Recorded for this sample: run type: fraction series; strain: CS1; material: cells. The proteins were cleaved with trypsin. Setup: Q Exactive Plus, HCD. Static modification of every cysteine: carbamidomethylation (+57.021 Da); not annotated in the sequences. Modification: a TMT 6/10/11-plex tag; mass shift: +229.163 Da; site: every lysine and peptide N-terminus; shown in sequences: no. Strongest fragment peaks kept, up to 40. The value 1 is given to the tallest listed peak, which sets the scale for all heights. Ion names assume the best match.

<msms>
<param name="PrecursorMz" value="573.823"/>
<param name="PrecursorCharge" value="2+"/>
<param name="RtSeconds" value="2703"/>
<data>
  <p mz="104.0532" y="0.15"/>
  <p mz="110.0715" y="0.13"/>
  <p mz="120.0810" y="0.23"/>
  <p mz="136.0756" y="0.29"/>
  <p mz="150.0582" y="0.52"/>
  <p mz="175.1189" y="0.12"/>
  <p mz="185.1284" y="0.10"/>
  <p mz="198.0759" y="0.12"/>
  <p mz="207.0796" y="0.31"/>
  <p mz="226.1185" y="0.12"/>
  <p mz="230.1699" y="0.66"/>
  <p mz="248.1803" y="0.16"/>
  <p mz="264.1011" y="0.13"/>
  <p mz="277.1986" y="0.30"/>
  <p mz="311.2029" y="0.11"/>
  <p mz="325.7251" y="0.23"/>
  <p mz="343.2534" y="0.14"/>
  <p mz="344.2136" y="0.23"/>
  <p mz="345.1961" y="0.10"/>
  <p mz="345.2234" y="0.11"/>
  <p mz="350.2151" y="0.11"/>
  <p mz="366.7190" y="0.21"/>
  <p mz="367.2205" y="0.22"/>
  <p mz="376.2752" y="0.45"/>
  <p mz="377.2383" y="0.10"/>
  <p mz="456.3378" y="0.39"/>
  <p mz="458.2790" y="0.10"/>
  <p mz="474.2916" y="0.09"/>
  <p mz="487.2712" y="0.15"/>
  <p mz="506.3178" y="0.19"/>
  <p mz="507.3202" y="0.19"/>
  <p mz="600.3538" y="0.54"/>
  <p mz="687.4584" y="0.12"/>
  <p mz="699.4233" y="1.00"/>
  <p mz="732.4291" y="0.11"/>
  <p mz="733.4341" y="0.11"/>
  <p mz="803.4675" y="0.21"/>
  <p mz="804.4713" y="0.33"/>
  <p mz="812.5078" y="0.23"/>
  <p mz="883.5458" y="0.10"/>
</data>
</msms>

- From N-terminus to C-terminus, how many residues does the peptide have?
  Number of residues: 10.

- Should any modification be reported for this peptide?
  The answer is no.

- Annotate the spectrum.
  {"699.4233": "b5", "230.1699": "cleaved tag", "600.3538": "b4", "150.0582": "y1", "207.0796": "y2", "812.5078": "b6", "487.2712": "b3", "104.0532": "imm(M)", "264.1011": "y3", "883.5458": "b7"}

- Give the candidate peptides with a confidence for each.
  - GAELVIAGGM - 0.99

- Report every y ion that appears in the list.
  y1, y2 and y3.

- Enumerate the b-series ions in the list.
  b3, b4, b5, b6 and b7.

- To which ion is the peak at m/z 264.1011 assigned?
  Ion y3 is the peak at m/z 264.1011: the last 3 residues (GGM), charge 1+.